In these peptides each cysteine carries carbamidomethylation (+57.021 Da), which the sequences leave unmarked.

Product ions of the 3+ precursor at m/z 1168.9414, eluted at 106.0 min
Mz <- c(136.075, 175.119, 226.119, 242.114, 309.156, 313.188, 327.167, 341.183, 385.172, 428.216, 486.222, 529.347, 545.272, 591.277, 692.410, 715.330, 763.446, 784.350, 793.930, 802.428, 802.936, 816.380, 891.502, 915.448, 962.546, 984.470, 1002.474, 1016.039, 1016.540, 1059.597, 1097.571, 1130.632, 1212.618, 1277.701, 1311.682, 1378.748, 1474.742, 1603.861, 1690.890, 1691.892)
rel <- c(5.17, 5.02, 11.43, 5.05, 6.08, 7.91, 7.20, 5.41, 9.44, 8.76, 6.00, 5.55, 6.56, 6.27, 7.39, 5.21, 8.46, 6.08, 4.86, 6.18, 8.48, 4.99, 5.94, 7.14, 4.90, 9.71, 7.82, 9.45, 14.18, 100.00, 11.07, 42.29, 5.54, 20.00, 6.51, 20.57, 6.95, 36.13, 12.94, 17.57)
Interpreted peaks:
m/z 1059.597: y10
m/z 1130.632: y11
m/z 1603.861: y15
m/z 1378.748: y13
m/z 1277.701: y12
m/z 1691.892: y16 iso1
m/z 1016.540: y20 2+ iso1
m/z 1690.890: y16
m/z 226.119: int PQ
m/z 1097.571: y21 2+
m/z 984.470: b11-H2O
m/z 1016.039: y20 2+
m/z 385.172: int PTAD
m/z 428.216: int PSGVS
m/z 802.936: y15 2+ iso1
m/z 763.446: y7
m/z 1002.474: b11
m/z 692.410: y6
m/z 327.167: int PQT
m/z 915.448: b10
m/z 1474.742: b15
m/z 545.272: int PQTFA
m/z 1311.682: b14
m/z 802.428: y15 2+
m/z 309.156: int PQT-H2O
m/z 486.222: int PTADT
m/z 891.502: y8
m/z 529.347: y5
m/z 1212.618: b13
m/z 341.183: int PSGV
m/z 136.075: imm. Y
m/z 242.114: int PSG
m/z 175.119: y1
m/z 962.546: y9
Call: VTPTADTTGASPLVYPSGVSPQTFAPAQAYAGILR [99%]
Precursor mass error: +2.5 ppm
Explained intensity: 93%
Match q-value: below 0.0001
Protein's organism: Toxoplasma gondii
Measured neutral mass: 3503.802 Da

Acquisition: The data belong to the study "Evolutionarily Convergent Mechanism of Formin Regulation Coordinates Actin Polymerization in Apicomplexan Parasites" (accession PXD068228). The sample comes from Toxoplasma gondii ME49. Digestion enzyme: trypsin. Acquisition was done on Orbitrap Eclipse.